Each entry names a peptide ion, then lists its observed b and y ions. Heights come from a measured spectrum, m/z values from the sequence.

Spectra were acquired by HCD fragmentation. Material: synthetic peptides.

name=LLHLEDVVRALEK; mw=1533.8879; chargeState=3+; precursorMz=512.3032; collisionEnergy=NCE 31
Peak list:
m/z 147.113: 16 [y1]
m/z 227.175: 9 [b2]
m/z 276.155: 4 [y2]
m/z 364.234: 27 [b3]
m/z 407.761: 26 [y7²⁺]
m/z 460.277: 3 [y4]
m/z 465.274: 4 [y8²⁺]
m/z 477.318: 3 [b4]
m/z 529.796: 17 [y9²⁺]
m/z 538.317: 3 [b9²⁺]
m/z 573.835: 8 [b10²⁺]
m/z 586.338: 59 [y10²⁺]
m/z 606.361: 1 [b5]
m/z 616.378: 4 [y5]
m/z 630.377: 4 [b11²⁺]
m/z 654.867: 100 [y11²⁺]
m/z 694.898: 13 [b12²⁺]
m/z 711.409: 12 [y12²⁺]
m/z 715.446: 4 [y6]
m/z 721.388: 7 [b6]
m/z 814.515: 5 [y7]
m/z 820.456: 1 [b7]
m/z 929.541: 6 [y8]
m/z 1058.584: 11 [y9]
m/z 1171.668: 5 [y10]

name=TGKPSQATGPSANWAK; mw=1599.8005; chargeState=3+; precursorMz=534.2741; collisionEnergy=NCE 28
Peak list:
m/z 147.113: 19 [y1]
m/z 159.076: 13 [b2]
m/z 218.150: 4 [y2]
m/z 287.171: 7 [b3]
m/z 300.161: 18 [b6²⁺]
m/z 335.680: 14 [b7²⁺]
m/z 386.203: 12 [b8²⁺]
m/z 387.201: 100 [y7²⁺]
m/z 404.229: 5 [y3]
m/z 414.714: 13 [b9²⁺]
m/z 415.711: 28 [y8²⁺]
m/z 466.235: 11 [y9²⁺]
m/z 501.754: 6 [y10²⁺]
m/z 589.309: 23 [y5]
m/z 599.315: 20 [b6]
m/z 657.826: 6 [y13²⁺]
m/z 670.352: 54 [b7]
m/z 676.341: 30 [y6]
m/z 771.400: 22 [b8]
m/z 773.394: 83 [y7]
m/z 828.421: 21 [b9]
m/z 830.416: 69 [y8]
m/z 931.463: 21 [y9]
m/z 1002.500: 6 [y10]

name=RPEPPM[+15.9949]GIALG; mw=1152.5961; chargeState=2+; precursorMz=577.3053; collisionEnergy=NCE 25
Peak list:
m/z 189.123: 17 [y2]
m/z 254.161: 4 [b2]
m/z 260.160: 7 [y3]
m/z 289.158: 1 [b5²⁺]
m/z 362.676: 2 [b6²⁺]
m/z 373.245: 1 [y4]
m/z 383.204: 5 [b3]
m/z 391.187: 10 [b7²⁺]
m/z 430.266: 1 [y5]
m/z 447.729: 39 [b8²⁺]
m/z 480.257: 1 [b4]
m/z 483.247: 100 [b9²⁺]
m/z 539.789: 41 [b10²⁺]
m/z 577.301: 17 [y6]
m/z 577.309: 17 [b5]
m/z 674.354: 1 [y7]
m/z 724.345: 6 [b6]
m/z 771.407: 4 [y8]
m/z 781.366: 10 [b7]
m/z 894.450: 21 [b8]
m/z 900.450: 1 [y9]
m/z 965.487: 49 [b9]

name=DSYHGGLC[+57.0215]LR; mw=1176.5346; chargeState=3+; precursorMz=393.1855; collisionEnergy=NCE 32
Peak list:
m/z 175.119: 51 [y1]
m/z 203.066: 6 [b2]
m/z 224.620: 5 [y3²⁺]
m/z 281.163: 3 [y4²⁺]
m/z 288.203: 39 [y2]
m/z 406.713: 86 [y7²⁺]
m/z 448.234: 70 [y3]
m/z 488.245: 25 [y8²⁺]
m/z 503.188: 1 [b4]
m/z 531.761: 15 [y9²⁺]
m/z 560.210: 1 [b5]
m/z 561.318: 7 [y4]
m/z 617.231: 9 [b6]
m/z 618.339: 18 [y5]
m/z 675.361: 100 [y6]
m/z 730.315: 3 [b7]
m/z 812.420: 13 [y7]

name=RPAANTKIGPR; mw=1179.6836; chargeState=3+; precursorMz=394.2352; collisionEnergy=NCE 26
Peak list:
m/z 175.119: 6 [y1]
m/z 221.642: 4 [y4²⁺]
m/z 254.161: 2 [b2]
m/z 255.643: 2 [b5²⁺]
m/z 272.172: 4 [y2]
m/z 285.690: 6 [y5²⁺]
m/z 306.167: 1 [b6²⁺]
m/z 325.198: 4 [b3]
m/z 329.193: 45 [y3]
m/z 336.214: 6 [y6²⁺]
m/z 370.214: 9 [b7²⁺]
m/z 393.235: 1 [y7²⁺]
m/z 396.235: 9 [b4]
m/z 426.756: 13 [b8²⁺]
m/z 442.277: 100 [y4]
m/z 455.267: 2 [b9²⁺]
m/z 503.793: 1 [b10²⁺]
m/z 510.278: 26 [b5]
m/z 512.799: 12 [y10²⁺]
m/z 570.372: 10 [y5]
m/z 611.326: 32 [b6]
m/z 671.420: 2 [y6]
m/z 739.421: 9 [b7]
m/z 856.500: 1 [y8]

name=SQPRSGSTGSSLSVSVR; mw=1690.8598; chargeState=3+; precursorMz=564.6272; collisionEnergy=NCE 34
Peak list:
m/z 175.119: 21 [y1]
m/z 216.098: 28 [b2]
m/z 274.187: 3 [y2]
m/z 361.219: 18 [y3]
m/z 460.288: 22 [y4]
m/z 469.252: 2 [b4]
m/z 547.320: 87 [y5]
m/z 556.284: 3 [b5]
m/z 613.305: 5 [b6]
m/z 660.404: 22 [y6]
m/z 700.337: 8 [b7]
m/z 738.892: 100 [y15²⁺]
m/z 747.436: 16 [y7]
m/z 759.381: 2 [b16²⁺]
m/z 801.385: 6 [b8]
m/z 834.468: 7 [y8]
m/z 858.406: 11 [b9]
m/z 891.489: 9 [y9]
m/z 945.438: 7 [b10]
m/z 1032.470: 11 [b11]
m/z 1223.623: 3 [y13]

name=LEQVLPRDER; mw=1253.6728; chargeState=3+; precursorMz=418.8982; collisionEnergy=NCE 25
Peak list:
m/z 175.119: 4 [y1]
m/z 243.134: 13 [b2]
m/z 304.162: 8 [y2]
m/z 336.675: 7 [y5²⁺]
m/z 371.193: 2 [b3]
m/z 393.217: 7 [y6²⁺]
m/z 418.753: 2 [b7²⁺]
m/z 442.751: 18 [y7²⁺]
m/z 506.780: 100 [y8²⁺]
m/z 571.302: 63 [y9²⁺]
m/z 672.342: 1 [y5]

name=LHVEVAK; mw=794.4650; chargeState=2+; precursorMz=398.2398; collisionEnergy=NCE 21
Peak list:
m/z 147.113: 11 [y1]
m/z 218.150: 5 [y2]
m/z 251.150: 47 [b2]
m/z 317.218: 4 [y3]
m/z 325.187: 1 [b6²⁺]
m/z 341.698: 100 [y6²⁺]
m/z 350.219: 7 [b3]
m/z 446.261: 7 [y4]
m/z 479.261: 4 [b4]
m/z 545.329: 53 [y5]
m/z 578.330: 5 [b5]
m/z 649.367: 7 [b6]
m/z 682.388: 6 [y6]

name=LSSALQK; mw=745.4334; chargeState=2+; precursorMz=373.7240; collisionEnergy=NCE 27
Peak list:
m/z 147.113: 100 [y1]
m/z 201.123: 49 [b2]
m/z 275.171: 23 [y2]
m/z 359.193: 5 [b4]
m/z 388.255: 14 [y3]
m/z 459.293: 5 [y4]
m/z 546.325: 61 [y5]
m/z 633.357: 100 [y6]